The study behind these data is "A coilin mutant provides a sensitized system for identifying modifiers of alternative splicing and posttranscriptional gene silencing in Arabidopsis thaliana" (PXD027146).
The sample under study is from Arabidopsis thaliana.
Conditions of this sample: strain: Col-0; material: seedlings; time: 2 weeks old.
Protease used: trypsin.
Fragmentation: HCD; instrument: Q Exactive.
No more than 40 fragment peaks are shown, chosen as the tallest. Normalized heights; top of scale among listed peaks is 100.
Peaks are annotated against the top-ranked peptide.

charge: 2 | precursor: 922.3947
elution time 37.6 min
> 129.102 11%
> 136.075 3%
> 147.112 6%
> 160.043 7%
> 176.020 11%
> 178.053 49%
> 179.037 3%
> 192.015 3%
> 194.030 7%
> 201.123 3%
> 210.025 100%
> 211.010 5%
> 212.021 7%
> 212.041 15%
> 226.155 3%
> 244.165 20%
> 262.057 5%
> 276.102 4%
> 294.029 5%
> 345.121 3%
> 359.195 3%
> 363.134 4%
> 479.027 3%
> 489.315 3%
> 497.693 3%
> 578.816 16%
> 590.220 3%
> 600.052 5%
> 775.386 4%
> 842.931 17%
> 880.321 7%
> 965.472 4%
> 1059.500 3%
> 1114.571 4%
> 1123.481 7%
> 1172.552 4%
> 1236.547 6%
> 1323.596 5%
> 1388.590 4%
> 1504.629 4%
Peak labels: 147.112 y1 +K, 244.165 y2 +P, 359.195 y3 +D, 1123.481 y9, 1236.547 y10 +L, 1323.596 y11 +S, 276.102 b3 +SGM, 363.134 b4 +S, 129.102 y1-H2O, 226.155 y2-H2O, 345.121 b4-H2O, 590.220 b7-H2O
Top hit: SGMSSASLC(+57.02)M(+15.99)ENTLDPK - 0.99
Mods: carbamidomethylation on C9 and oxidation on M10 | Calculated mass: 1842.7798 Da | Explained intensity: 20% | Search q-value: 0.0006 | From protein: Subtilisin-like protease SBT1.6 (SBT1.6, O49607) | Protein's organism: Arabidopsis thaliana | Residues the ladder does not order: S1-M3, S5-A6, C9-L14